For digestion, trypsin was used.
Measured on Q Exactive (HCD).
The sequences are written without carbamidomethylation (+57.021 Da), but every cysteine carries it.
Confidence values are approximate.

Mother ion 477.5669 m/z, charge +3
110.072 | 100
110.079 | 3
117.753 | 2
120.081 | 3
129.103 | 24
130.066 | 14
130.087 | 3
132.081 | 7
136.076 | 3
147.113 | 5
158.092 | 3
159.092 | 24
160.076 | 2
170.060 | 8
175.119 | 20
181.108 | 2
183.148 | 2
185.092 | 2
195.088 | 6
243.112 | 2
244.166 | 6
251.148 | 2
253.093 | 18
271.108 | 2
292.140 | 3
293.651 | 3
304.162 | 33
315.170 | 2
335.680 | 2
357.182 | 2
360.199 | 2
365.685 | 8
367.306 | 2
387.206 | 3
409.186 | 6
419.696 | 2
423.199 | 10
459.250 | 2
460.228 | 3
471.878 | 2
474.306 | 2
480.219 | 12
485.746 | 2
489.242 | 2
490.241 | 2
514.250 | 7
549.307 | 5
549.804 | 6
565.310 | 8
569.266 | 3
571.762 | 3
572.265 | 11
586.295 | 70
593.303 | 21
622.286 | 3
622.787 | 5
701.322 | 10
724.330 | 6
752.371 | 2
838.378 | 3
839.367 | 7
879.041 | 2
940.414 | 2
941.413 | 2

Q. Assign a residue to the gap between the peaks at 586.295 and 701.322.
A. That is a gap of 115.027, so it matches aspartate (D) (residue mass 115.027).

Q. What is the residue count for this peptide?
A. The peptide is 13 residues long.

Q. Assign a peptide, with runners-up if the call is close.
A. HGVDALHDPENAR (probable, 90%)

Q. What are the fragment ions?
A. 175.12 -> y1 +R | 360.20 -> y3 +NA | 489.24 -> y4 +E | 586.30 -> y5 +P | 293.65 -> y5 2+ | 701.32 -> y6 +D | 838.38 -> y7 +H | 419.70 -> y7 2+ | 569.27 -> y10 2+ +DAL | 195.09 -> b2 +HG | 409.19 -> b4 +VD | 480.22 -> b5 +A | 593.30 -> b6 +L | 365.69 -> b7 2+ +H | 423.20 -> b8 2+ +D | 158.09 -> y1-NH3 | 565.31 -> a6 | 251.15 -> internal LH | 253.09 -> internal HD | 110.07 -> immonium H

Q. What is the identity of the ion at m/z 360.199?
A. mz=360.199; ion=y3; description=the last 3 residues (NAR), charge 1+

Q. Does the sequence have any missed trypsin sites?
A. It has none.

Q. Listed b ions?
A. b2, b4, b5, b6, b7 and b8.

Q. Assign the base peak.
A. m/z 110.072 represents immonium H, namely the immonium ion of histidine.